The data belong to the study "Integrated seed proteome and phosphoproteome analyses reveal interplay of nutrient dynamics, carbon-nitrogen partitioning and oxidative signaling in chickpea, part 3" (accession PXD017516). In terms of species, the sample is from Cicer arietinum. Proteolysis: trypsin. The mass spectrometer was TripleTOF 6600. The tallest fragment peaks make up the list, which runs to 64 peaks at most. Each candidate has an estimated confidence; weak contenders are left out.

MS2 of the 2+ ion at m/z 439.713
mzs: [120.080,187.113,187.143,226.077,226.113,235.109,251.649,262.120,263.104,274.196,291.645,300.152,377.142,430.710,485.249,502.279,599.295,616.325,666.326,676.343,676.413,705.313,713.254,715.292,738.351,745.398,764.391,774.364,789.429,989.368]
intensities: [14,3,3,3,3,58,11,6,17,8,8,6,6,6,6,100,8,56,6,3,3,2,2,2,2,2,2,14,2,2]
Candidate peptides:
1. DFNPMVR (likely, 65%)
Precursor neutral mass: 877.411 Da
Matched peaks: [(120.080, "immonium F"), (235.109, "a2"), (251.649, "y4²⁺"), (262.120, "int FN"), (263.104, "b2"), (300.152, "y5-NH3²⁺"), (377.142, "b3"), (430.710, "prec-H2O²⁺"), (485.249, "y4-NH3"), (502.279, "y4"), (599.295, "y5-NH3"), (616.325, "y5")]